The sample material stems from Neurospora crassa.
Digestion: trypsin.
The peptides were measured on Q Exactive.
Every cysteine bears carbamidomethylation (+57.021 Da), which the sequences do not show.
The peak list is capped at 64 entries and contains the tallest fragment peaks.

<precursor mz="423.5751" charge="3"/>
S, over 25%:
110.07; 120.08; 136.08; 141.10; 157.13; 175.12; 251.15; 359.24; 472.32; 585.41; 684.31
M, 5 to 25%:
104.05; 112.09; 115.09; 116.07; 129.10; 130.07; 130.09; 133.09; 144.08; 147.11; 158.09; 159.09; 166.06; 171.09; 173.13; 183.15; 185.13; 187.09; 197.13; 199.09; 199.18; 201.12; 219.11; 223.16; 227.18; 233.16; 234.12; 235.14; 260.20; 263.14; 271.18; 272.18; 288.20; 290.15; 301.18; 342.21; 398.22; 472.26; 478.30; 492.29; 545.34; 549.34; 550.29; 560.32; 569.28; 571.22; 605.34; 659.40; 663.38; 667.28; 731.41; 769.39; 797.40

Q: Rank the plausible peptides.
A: {"LHFNGDIIAIR": 0.99}

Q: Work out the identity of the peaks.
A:
y1 175.12
y2 288.20
y3 359.24
y4 472.32
y5 585.41
b2 251.15
b3 398.22
b5 569.28
b6 684.31
b7 797.40
y1-NH3 158.09
y2-NH3 271.18
y3-NH3 342.21
b6-NH3 667.28
a2 223.16
internal-IA-CO 157.13
internal-IA 185.13
internal-II-CO 199.18
internal-II 227.18
Imm-H 110.07
Imm-R-NH3 112.09
Imm-F 120.08

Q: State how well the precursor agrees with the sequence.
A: The error is -0.2 ppm, given a calculated m/z of 423.5752.

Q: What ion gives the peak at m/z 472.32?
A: m/z 472.32, ion y4, the last 4 residues (IAIR), charge 1+.